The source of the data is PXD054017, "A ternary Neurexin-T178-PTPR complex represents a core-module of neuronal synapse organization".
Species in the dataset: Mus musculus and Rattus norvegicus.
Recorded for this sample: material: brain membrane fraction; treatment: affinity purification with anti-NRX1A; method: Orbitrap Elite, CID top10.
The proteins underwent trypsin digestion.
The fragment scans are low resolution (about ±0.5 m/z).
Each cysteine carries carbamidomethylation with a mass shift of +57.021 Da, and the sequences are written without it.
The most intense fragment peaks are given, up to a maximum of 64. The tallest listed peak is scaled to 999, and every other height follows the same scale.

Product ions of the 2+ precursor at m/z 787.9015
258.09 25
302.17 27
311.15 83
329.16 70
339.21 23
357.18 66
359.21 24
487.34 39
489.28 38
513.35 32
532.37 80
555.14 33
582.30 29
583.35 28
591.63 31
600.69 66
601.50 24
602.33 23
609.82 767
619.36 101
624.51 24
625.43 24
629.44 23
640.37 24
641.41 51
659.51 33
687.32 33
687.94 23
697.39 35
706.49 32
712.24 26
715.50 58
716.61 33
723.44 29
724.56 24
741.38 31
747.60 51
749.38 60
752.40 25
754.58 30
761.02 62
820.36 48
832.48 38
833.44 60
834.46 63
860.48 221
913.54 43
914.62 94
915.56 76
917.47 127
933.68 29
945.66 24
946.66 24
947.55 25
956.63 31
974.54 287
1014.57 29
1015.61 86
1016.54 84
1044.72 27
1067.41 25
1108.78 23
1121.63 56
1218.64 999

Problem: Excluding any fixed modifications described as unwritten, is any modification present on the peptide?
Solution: No modification to report.

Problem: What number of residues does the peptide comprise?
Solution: The peptide is 16 residues long.

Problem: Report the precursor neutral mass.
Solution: The calculation (m/z − 1.00728) × 2 returns 1573.788 Da.

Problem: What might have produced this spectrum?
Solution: EAGVPFGGPGSSPFLR
Estimated confidence: 0.99
Other possibilities: -

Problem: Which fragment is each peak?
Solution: b3 258.09, a4 329.16, b4-H2O 339.21, b4 357.18, y4 532.37, y12²⁺ 609.82, y5 619.36, b7-H2O 640.37, a8 687.32, b8-H2O 697.39, y6 706.49, b8 715.50, b8 isotope 716.61, y15²⁺ 723.44, y8 860.48, y9 917.47, y10 974.54, y11 1121.63, y12 1218.64